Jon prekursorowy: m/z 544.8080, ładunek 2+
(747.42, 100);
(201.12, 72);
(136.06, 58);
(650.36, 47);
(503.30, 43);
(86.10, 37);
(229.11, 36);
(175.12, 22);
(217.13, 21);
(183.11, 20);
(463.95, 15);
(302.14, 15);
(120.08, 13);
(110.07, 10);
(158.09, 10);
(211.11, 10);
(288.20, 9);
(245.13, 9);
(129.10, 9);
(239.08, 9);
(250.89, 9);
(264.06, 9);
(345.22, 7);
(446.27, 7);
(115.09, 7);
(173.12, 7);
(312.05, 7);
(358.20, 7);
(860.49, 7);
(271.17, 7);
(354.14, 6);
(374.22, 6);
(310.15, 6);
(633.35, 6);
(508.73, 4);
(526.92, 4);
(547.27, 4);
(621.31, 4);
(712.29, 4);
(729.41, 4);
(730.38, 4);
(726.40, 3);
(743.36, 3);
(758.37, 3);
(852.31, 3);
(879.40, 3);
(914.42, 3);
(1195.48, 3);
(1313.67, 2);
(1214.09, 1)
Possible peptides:
- EVIPFGASLR - 0.99
Mods: none
Theoretical neutral mass: 1087.6026 Da
Bond coverage: 7 of 9
Observed mass: 1087.601 Da
Stretches of unproven order: E1-V2, A7-S8
Peak assignments:
(747.42, 100) [y(7)];
(201.12, 72) [a(2)];
(136.06, 58) [?];
(650.36, 47) [y(6)];
(503.30, 43) [y(5)];
(86.10, 37) [Imm-L/I];
(229.11, 36) [b(2)];
(175.12, 22) [y(1)];
(217.13, 21) [int PF-CO];
(183.11, 20) [?];
(463.95, 15) [?];
(302.14, 15) [int PFG];
(120.08, 13) [Imm-F];
(110.07, 10) [?];
(158.09, 10) [y(1)-NH3];
(211.11, 10) [b(2)-H2O];
(288.20, 9) [y(2)];
(245.13, 9) [int PF];
(129.10, 9) [?];
(239.08, 9) [?];
(250.89, 9) [?];
(264.06, 9) [?];
(345.22, 7) [?];
(446.27, 7) [y(4)];
(115.09, 7) [?];
(173.12, 7) [?];
(312.05, 7) [?];
(358.20, 7) [y(3)-NH3];
(860.49, 7) [y(8)];
(271.17, 7) [y(2)-NH3];
(354.14, 6) [?];
(374.22, 6) [y(7)++];
(310.15, 6) [?];
(633.35, 6) [y(6)-NH3];
(508.73, 4) [?];
(526.92, 4) [?];
(547.27, 4) [?];
(621.31, 4) [?];
(712.29, 4) [?];
(729.41, 4) [y(7)-H2O];
(730.38, 4) [y(7)-NH3];
(726.40, 3) [?];
(743.36, 3) [?];
(758.37, 3) [?];
(852.31, 3) [?];
(879.40, 3) [?];
(914.42, 3) [?];
(1195.48, 3) [?];
(1313.67, 2) [?];
(1214.09, 1) [?]

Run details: Phosphopeptide enrichment by HAMMOC (hydroxy acid-modified metal oxide chromatography) followed by LC-MS/MS; some runs analyse a precipitate fraction. Enzymatic digestion was performed using trypsin.